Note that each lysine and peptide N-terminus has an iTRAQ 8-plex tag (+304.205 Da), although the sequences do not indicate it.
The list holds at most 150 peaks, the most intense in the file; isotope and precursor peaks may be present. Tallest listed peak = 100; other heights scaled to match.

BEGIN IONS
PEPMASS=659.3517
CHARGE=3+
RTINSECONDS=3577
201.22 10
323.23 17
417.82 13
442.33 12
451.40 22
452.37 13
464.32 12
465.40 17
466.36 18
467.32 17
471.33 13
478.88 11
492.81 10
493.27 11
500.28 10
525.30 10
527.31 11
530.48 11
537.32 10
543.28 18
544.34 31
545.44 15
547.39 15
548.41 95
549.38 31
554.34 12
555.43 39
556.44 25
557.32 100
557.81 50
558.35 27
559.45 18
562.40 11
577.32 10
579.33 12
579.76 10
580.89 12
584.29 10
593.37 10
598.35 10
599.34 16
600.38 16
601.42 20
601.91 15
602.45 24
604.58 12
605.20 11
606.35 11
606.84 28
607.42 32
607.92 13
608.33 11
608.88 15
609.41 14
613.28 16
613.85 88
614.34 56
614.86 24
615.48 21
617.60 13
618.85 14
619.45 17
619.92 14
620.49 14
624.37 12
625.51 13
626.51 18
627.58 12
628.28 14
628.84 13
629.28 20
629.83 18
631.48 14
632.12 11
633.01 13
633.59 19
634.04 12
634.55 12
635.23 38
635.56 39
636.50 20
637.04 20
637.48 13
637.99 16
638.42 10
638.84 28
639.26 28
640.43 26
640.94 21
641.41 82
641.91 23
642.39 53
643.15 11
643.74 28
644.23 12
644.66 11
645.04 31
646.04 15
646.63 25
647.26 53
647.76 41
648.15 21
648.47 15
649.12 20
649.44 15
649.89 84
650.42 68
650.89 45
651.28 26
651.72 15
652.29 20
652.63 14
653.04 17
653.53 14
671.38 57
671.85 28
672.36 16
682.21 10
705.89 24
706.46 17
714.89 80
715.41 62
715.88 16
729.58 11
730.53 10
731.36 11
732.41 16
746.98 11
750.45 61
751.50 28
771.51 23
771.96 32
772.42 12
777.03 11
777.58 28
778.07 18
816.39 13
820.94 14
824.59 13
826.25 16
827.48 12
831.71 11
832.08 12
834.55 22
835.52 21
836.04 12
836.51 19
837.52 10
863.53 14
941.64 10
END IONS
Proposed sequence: HTESGPAELDSPK (prob. 99%)
Formula: C71[13C]14H138N22[15N]2O29
Monoisotopic mass: 1975.0472 Da
Explained intensity: 21%
Species: Rattus norvegicus
Precursor neutral mass: 1975.033 Da
Order not fixed by the main ion series: S4-G5, P6-E8
Peak labels: b1 = 442.33, y1 = 451.40, b2 = 543.28, y2 = 548.41, y2 isotope = 549.38, b8^2+ = 557.32, b9^2+ = 613.85, y3 = 635.56, y3 isotope = 636.50, y10^2+ = 653.04, b10^2+ = 671.38, b11^2+ = 714.89, y4 = 750.45, y4 isotope = 751.50, b5 = 816.39, y5 = 863.53

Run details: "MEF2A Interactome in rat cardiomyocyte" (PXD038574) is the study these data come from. Organism of origin: Rattus norvegicus. Protein cleavage by trypsin. Fragmentation: CID; instrument: Orbitrap Fusion. The fragment scans are low resolution (about ±0.5 m/z).